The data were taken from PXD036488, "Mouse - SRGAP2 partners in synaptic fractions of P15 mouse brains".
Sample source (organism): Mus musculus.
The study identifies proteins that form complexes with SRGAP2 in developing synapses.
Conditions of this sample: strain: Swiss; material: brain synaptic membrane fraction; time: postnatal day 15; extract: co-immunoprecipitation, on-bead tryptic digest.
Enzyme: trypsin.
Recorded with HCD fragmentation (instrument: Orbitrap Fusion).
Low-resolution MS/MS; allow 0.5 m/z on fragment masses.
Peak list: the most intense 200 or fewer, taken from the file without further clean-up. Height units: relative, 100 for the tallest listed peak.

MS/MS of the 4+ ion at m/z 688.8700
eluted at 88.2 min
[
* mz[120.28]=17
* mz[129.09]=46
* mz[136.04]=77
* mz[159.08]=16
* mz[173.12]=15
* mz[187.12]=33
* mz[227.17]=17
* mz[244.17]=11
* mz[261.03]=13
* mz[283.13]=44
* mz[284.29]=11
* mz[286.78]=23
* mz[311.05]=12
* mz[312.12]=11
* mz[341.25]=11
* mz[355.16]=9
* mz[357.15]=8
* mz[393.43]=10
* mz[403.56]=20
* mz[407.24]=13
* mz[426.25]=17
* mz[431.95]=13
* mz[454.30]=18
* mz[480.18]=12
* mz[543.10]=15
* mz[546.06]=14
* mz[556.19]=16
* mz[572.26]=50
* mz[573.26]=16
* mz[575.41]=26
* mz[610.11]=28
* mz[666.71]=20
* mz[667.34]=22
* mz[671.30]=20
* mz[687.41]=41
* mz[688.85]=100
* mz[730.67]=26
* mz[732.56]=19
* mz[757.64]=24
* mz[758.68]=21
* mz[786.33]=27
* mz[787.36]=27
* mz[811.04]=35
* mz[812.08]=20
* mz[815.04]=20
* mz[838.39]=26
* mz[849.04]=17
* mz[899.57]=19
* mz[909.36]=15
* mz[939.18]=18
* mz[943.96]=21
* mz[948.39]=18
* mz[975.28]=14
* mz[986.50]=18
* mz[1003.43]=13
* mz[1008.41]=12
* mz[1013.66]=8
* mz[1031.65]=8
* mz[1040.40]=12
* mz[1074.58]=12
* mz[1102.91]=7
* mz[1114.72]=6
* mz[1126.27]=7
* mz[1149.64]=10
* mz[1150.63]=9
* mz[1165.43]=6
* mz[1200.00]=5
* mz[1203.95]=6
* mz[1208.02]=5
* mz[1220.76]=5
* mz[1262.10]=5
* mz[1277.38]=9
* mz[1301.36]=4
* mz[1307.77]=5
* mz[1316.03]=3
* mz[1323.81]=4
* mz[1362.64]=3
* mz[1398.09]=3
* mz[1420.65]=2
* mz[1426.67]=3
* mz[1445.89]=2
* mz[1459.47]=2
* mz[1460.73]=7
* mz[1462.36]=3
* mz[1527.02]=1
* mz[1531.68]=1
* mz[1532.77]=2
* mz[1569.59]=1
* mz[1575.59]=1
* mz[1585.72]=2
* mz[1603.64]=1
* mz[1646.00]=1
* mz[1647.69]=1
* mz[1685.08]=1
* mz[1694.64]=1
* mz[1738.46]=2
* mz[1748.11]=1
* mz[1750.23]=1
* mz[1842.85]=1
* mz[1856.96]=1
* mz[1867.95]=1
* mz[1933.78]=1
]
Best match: [Gln->pyro-Glu]-QNSKDIHTLAQLISAYSLVDPEKAK (near certain)
PTMs: cyclisation to pyroglutamate on the N-terminus
Error: +2.4 ppm
Neutral mass: 2751.451 Da
Assignments: {"129.09": "y1-H2O", "136.04": "imm. Y", "286.78": "y5++", "403.56": "b7++", "454.30": "b8++", "556.19": "b5", "572.26": "y5", "573.26": "y5 isotope", "575.41": "y10++", "610.11": "b11++ or y17-H2O+++", "667.34": "b12++", "786.33": "y7", "899.57": "y8", "986.50": "y9", "1003.43": "b9-NH3", "1074.58": "b10-NH3", "1149.64": "y10", "1150.63": "y10 isotope", "1203.95": "b22++", "1307.77": "y12", "1420.65": "y13", "1445.89": "b13", "1532.77": "b14", "1585.72": "b15-H2O", "1603.64": "b15"}